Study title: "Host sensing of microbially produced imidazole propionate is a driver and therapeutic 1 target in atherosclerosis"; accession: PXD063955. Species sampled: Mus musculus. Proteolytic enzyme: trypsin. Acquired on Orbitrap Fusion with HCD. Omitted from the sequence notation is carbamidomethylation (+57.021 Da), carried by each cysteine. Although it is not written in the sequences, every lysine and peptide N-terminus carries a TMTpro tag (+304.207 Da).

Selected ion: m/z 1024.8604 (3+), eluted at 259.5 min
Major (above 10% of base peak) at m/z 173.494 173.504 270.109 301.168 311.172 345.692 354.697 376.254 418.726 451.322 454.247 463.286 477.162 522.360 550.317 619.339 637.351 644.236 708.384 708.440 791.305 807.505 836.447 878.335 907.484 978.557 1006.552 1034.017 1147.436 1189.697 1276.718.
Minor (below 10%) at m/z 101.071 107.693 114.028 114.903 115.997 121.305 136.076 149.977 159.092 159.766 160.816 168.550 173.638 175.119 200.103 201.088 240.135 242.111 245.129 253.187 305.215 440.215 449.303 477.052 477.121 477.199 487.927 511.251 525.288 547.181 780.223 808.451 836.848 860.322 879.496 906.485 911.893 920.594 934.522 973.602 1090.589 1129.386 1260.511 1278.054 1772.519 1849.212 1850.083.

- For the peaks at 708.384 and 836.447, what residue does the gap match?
  The observed gap, 128.063, agrees with the residue mass of glutamine (Q), 128.059.

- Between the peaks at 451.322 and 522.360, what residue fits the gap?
  The match is alanine (A): gap 71.038, residue mass 71.037.

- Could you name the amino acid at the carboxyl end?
  K, lysine.

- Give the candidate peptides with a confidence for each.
  * ASSSAQAVPPSSCDFSPGDLVWAK | almost certain, 99%

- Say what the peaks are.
  101.071 = Q immonium, 159.092 = W immonium, 200.103 = internal-AQ, 270.109 = internal-PGD, 305.215 = intact tag, 376.254 = b1, 451.322 = y1, 463.286 = b2, 522.360 = y2, 547.181 = internal-PSSCD, 550.317 = b3, 619.339 = b4-18, 637.351 = b4, 644.236 = internal-PPSSCD, 708.384 = b5, 708.440 = y3, 807.505 = y4, 808.451 = a6, 836.447 = b6, 879.496 = a7, 907.484 = b7, 920.594 = y5, 978.557 = a8, 1006.552 = b8, 1034.017 = y16(2+), 1189.697 = y8, 1276.718 = y9

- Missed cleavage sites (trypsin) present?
  No site was missed.

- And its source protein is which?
  DNA mismatch repair protein Msh6 (Msh6, P54276), residues 76 to 99.

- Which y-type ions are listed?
  y1, y2, y3, y4, y5, y8, y9 and y16.

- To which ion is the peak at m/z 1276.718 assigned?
  The peak at m/z 1276.718 comes from y9, that is, the last 9 residues (SPGDLVWAK), charge 1+.